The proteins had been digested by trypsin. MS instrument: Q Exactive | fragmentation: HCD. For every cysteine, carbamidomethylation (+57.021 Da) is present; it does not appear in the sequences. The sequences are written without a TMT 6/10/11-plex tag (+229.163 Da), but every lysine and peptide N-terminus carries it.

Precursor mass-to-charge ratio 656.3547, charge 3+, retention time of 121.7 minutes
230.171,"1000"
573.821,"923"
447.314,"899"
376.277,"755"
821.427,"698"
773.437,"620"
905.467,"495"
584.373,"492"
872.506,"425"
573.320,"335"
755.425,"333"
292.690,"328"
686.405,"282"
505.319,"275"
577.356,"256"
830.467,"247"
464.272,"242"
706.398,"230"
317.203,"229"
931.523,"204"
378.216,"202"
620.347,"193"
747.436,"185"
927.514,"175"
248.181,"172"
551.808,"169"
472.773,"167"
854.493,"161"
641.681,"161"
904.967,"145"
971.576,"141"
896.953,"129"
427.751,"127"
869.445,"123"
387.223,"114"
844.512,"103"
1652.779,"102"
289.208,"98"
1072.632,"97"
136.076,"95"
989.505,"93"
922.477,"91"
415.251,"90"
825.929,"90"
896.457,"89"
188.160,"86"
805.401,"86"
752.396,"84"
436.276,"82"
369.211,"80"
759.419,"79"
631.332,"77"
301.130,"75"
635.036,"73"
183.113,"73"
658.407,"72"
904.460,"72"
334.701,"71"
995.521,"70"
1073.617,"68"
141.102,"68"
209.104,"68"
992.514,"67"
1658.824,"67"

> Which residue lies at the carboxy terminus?
Lysine, K.

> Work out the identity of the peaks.
230.171 (whole tag), 289.208 (a1), 317.203 (b1), 376.277 (y1), 436.276 (a2), 464.272 (b2), 472.773 (y6²⁺), 505.319 (y2), 573.821 (y8²⁺), 577.356 (b3), 620.347 (y3), 631.332 (y9²⁺), 706.398 (b4), 752.396 (y11²⁺), 759.419 (y4-NH3), 821.427 (b5), 825.929 (y12²⁺), 904.460 (b6-H2O), 922.477 (b6), 927.514 (y6-NH3)

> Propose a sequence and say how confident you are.
1. SFLEDTTPARDEK: 99%

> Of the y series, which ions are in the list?
y1, y2, y3, y6, y8, y9, y11 and y12.

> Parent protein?
Rab-like protein 6 (RABL6, Q3YEC7), residues 402 to 414.

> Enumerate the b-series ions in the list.
b1, b2, b3, b4, b5 and b6.